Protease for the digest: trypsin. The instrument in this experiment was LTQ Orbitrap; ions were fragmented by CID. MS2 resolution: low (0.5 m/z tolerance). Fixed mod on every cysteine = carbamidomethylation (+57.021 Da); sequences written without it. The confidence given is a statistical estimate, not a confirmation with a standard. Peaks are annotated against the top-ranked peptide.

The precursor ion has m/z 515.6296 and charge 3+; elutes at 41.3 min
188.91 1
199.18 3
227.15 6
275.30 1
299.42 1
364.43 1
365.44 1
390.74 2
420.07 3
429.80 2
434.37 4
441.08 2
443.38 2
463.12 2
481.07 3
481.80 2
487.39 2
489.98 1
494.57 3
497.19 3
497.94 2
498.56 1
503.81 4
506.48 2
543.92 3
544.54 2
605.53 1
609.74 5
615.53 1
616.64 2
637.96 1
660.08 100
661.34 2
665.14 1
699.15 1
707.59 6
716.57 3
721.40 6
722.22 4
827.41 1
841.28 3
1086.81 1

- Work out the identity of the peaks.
  y8^2: 494.57
y9^2 +V: 543.92
y10^2 +M: 609.74
y11^2 +T: 660.08
y12^2 +I: 716.57
b2 +LI: 227.15
y12-H2O^2: 707.59
a2: 199.18

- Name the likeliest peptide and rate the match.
  LITMVELEEAIKR (almost certain)

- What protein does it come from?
  ATP-dependent zinc metalloprotease FtsH (ftsH_1, A0A1F2PNF1, Acetobacterium wieringae), residues 382 to 394 (not unique: other genes encoding it, 1).

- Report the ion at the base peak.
  The peak at m/z 660.08 comes from y11^2, that is, the last 11 residues (TMVELEEAIKR), charge 2+.

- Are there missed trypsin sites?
  Missed after K12; count 1.